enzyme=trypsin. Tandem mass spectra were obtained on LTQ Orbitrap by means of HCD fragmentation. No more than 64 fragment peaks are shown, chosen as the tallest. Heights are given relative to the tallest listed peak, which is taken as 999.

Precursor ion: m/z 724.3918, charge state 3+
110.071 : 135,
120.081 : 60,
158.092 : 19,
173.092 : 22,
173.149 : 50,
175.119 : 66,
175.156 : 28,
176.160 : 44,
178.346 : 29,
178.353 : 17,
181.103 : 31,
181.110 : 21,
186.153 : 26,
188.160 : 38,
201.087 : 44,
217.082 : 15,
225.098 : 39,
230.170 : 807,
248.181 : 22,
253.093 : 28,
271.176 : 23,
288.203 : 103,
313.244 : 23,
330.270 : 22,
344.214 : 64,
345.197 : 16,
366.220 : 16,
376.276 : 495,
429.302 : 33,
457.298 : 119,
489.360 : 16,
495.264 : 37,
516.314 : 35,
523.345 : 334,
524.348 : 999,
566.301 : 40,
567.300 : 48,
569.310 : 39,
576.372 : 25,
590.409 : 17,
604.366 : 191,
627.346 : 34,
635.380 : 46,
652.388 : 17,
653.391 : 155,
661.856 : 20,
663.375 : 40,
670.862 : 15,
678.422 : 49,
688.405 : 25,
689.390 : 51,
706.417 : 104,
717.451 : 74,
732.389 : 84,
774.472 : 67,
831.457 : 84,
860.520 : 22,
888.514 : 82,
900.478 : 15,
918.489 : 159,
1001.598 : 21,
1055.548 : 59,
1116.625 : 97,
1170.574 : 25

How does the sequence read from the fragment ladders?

The neutral mass is 2170.154 Da for the 3+ precursor at m/z 724.3918.

The y ions, taken from the C-terminus, build up from water plus a proton (19.018):
y1 175.119: +156.101 = R
y2 288.203: +113.084 = L/I
y4 516.314: +228.111 = possibly D + L/I, or E + V, or M + P (order not shown)
y6 732.389: +216.075 = possibly D + T, or E + S (order not shown)
y7 831.457: +99.068 = V
y8 918.489: +87.032 = S
y9 1055.548: +137.059 = H
y10 1170.574: +115.026 = D
Taking the last y ion from MH+ leaves 1000.59 = an unresolved gap

In the b series, reading runs from the N-terminus and begins at a proton (1.007):
b1 344.214: +343.207 = N with the terminal +229.16
b2 457.298: +113.084 = L/I
b3 604.366: +147.068 = F
b4 717.451: +113.085 = L/I
b5 774.472: +57.021 = G
b6 888.514: +114.042 = N
b7 1001.598: +113.084 = L/I
b8 1116.625: +115.027 = D

These steps get as far as (tmt)-NLFLGNLDHSV[gap 216.075][gap 228.111]LR, leaving the gaps open. L = Leu or Ile.

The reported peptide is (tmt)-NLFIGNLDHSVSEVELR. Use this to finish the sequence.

216.075: SE, 216.075 by calculation
228.111: VE, 228.111 by calculation
Peptide mass: 2170.159 Da (calculated).

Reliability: 0.99
Annotation:
  175.119 y1
  288.203 y2
  516.314 y4
  732.389 y6
  831.457 y7
  918.489 y8
  1055.548 y9
  1170.574 y10
  344.214 b1
  457.298 b2
  604.366 b3
  717.451 b4
  774.472 b5
  888.514 b6
  1001.598 b7
  1116.625 b8
  627.346 b9 2+
  670.862 b10 2+
  158.092 y1-NH3
  271.176 y2-NH3
  900.478 y8-H2O
  661.856 b10-H2O 2+
  429.302 a2
  576.372 a3
  860.520 a6
  110.071 immonium H
  120.081 immonium F
  230.170 intact tag